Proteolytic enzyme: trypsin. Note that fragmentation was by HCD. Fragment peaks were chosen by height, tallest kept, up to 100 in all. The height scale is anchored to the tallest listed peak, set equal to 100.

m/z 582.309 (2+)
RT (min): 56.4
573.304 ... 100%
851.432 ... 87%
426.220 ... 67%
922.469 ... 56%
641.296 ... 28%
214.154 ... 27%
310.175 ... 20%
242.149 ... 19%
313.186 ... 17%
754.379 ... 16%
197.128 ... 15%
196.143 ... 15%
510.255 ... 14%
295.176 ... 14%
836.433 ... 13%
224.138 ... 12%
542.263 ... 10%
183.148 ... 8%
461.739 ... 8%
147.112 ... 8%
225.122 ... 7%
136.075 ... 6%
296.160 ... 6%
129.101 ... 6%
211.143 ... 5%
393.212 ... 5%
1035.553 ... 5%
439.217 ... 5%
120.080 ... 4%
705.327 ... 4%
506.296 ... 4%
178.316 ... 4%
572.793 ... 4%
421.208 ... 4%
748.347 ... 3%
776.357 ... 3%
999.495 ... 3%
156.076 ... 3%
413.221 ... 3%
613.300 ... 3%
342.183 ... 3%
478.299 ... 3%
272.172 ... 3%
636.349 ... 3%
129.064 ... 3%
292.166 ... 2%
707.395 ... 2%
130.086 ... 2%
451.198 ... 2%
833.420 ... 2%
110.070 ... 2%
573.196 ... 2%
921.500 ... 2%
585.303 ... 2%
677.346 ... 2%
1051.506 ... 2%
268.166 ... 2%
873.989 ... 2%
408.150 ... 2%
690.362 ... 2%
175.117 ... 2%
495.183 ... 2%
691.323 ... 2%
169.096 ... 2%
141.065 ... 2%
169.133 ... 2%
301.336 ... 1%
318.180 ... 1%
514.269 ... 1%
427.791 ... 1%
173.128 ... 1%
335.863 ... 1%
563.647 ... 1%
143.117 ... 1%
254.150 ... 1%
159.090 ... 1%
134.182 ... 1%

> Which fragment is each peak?
y1 147.112
y2 310.175
y3 439.217
y4 510.255
y5 641.296
y6 754.379
y7 851.432
y7²⁺ 426.220
y8 922.469
y8²⁺ 461.739
y9 1035.553
b2 242.149
b3 313.186
y1-H2O 129.101
y1-NH3 130.086
y2-H2O 292.166
y3-H2O 421.208
y7-H2O 833.420
b2-H2O 224.138
b2-NH3 225.122
b3-H2O 295.176
b3-NH3 296.160
b4-NH3 393.212
b5-NH3 506.296
b6-H2O 636.349
b7-H2O 707.395
b8-H2O 836.433
b9-H2O 999.495
a2 214.154
precursor-H2O²⁺ 573.304
int(AP) 169.096
int(PL-CO) 183.148
int(PL) 211.143
int(PLM) 342.183
int(APLM) 413.221
int(PLMAE) 542.263
int(PLMAEY) 705.327
immonium Y 136.075

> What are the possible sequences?
QLAPLMAEYK
Assignment confidence: 0.99
Lower-ranked matches: none close

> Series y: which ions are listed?
y1, y2, y3, y4, y5, y6, y7, y8 and y9.

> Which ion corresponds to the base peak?
At m/z 573.304: precursor-H2O²⁺, corresponding to the whole peptide after loss of water.